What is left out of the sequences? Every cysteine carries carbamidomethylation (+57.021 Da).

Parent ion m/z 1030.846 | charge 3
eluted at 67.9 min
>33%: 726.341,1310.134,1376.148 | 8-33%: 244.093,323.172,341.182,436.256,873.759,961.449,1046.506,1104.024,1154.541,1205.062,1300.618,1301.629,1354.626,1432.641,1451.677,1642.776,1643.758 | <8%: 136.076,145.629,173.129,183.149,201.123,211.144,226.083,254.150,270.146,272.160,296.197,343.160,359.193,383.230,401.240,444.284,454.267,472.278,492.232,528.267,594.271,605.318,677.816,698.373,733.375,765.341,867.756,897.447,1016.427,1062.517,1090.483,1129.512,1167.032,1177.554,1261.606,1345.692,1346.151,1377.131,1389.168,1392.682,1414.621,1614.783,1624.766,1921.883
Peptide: LSLSAPLTTN[Deamidated]GLPESTDSKDSELQLSEEK, probability 0.98
Modifications: deamidation on N10; Chemical formula: C130H216N32O54; Explained intensity: 36%; Bonds covered: 15 of 28; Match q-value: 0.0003; Organism: Mus musculus
Marked peaks: 173.129: a2, 201.123: b2, 254.150: int. LSA-H2O, 272.160: int. LSA, 296.197: b3-H2O, 359.193: int. SLSA, 383.230: b4-H2O, 401.240: b4, 444.284: a5, 454.267: b5-H2O, 472.278: b5, 492.232: y4, 528.267: int. PLTTN[Deamidated], 605.318: y5, 733.375: y6, 961.449: y17^2, 1046.506: y19^2, 1104.024: y20^2, 1154.541: y21^2, 1177.554: y10, 1205.062: y22^2, 1261.606: y23^2, 1301.629: y24-NH3^2, 1310.134: y24^2, 1389.168: y26^2, 1392.682: y12, 1921.883: y17

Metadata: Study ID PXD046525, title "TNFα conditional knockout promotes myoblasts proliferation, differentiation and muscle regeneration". Species: Mus musculus. Experimental condition: material: primary myoblasts; genotype: floxed control (Tnf flox); time: 2 days differentiation; extract: nuclear protein fraction. Proteins were digested with trypsin. The fragmentation method was HCD, and the measurements were made on Orbitrap Exploris 480.